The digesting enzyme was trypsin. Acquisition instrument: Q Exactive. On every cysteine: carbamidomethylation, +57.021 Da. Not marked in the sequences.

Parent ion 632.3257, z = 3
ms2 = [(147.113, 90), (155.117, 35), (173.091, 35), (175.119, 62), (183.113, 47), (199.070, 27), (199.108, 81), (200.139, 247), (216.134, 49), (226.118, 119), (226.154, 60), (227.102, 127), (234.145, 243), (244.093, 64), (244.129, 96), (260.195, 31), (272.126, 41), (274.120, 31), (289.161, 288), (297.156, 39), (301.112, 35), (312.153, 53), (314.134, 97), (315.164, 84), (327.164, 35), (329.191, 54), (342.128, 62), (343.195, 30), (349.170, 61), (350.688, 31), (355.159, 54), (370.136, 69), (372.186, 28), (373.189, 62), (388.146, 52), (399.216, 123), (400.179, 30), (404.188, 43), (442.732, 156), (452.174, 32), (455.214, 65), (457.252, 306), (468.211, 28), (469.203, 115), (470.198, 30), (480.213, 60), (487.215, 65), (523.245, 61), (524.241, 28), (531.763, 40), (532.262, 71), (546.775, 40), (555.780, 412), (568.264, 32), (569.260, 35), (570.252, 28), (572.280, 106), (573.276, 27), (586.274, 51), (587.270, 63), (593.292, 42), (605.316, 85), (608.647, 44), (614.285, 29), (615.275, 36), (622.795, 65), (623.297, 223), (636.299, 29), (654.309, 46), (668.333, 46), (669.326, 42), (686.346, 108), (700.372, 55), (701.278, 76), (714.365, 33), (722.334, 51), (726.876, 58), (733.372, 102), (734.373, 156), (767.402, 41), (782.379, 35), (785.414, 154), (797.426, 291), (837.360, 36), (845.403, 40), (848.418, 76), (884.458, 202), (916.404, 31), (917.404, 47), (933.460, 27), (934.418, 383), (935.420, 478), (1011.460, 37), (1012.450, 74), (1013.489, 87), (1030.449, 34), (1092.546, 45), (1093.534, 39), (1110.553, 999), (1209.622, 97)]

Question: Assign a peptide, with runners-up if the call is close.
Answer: AKDQGSVVPESPKDQGPR (0.99)

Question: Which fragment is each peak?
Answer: 175.119 = y1 | 329.191 = y3 | 457.252 = y4 | 572.280 = y5 | 700.372 = y6 | 350.688 = y6^2 | 797.426 = y7 | 399.216 = y7^2 | 884.458 = y8 | 442.732 = y8^2 | 1110.553 = y10 | 555.780 = y10^2 | 1209.622 = y11 | 605.316 = y11^2 | 726.876 = y14^2 | 848.418 = y16^2 | 608.647 = y17^3 | 200.139 = b2 | 315.164 = b3 | 686.346 = b7 | 785.414 = b8 | 1092.546 = y10-H2O | 1093.534 = y10-NH3 | 546.775 = y10-H2O^2 | 183.113 = b2-NH3 | 297.156 = b3-H2O | 570.252 = b6-NH3 | 668.333 = b7-H2O | 669.326 = b7-NH3 | 767.402 = b8-H2O | 199.108 = internal-PE-CO | 216.134 = internal-KD-CO | 226.154 = internal-PK | 227.102 = internal-PE | 244.093 = internal-DQ | 244.129 = internal-KD | 301.112 = internal-DQG | 314.134 = internal-PES | 343.195 = internal-GSVV | 372.186 = internal-KDQ | 388.146 = internal-DQGS | 654.309 = internal-PESPKD